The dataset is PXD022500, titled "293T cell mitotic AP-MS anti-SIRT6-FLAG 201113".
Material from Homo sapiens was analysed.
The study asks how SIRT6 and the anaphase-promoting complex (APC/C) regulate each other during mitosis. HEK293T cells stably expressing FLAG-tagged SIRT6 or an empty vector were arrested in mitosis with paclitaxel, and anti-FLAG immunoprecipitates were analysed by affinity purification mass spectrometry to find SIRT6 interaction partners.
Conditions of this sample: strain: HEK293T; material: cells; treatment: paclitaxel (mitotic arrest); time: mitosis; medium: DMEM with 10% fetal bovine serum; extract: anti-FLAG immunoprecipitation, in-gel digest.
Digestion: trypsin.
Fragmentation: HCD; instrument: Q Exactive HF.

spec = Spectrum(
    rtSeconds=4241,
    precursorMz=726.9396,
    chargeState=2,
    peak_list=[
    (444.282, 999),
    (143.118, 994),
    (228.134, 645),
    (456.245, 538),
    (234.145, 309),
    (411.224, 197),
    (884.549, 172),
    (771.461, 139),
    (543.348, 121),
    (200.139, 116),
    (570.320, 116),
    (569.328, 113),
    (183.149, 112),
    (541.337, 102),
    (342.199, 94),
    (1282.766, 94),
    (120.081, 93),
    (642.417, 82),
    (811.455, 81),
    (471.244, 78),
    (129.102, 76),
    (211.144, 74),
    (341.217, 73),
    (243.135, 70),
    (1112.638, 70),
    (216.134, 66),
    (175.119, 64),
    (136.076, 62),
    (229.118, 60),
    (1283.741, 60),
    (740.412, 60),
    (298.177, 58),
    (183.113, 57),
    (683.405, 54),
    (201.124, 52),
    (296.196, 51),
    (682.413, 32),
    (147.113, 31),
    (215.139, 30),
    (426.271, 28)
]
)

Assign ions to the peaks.
147.113: y1 +K | 234.145: y2 +S | 444.282: y4 +PI | 543.348: y5 +V | 642.417: y6 +V | 771.461: y7 +E | 884.549: y8 +L | 1282.766: y12 | 228.134: b2 +[Carbamidomethyl]-LG | 341.217: b3 +L | 456.245: b4 +D | 569.328: b5 +I | 682.413: b6 +L | 811.455: b7 +E | 129.102: y1-18 | 216.134: y2-18 | 426.271: y4-18 | 143.118: a1 | 200.139: a2 | 541.337: a5 | 183.113: internal-IS-18 | 183.149: internal-PI-28 | 201.124: internal-IS | 211.144: internal-PI | 215.139: internal-LE-28 | 229.118: internal-LD | 243.135: internal-LE | 296.196: internal-VVP | 298.177: internal-PIS | 342.199: internal-LDI | 471.244: internal-DILE

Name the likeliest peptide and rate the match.
[Carbamidomethyl]-LGLDILEVVPISK 0.90

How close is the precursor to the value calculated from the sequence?
Computed m/z 726.9372, giving +3.2 ppm error.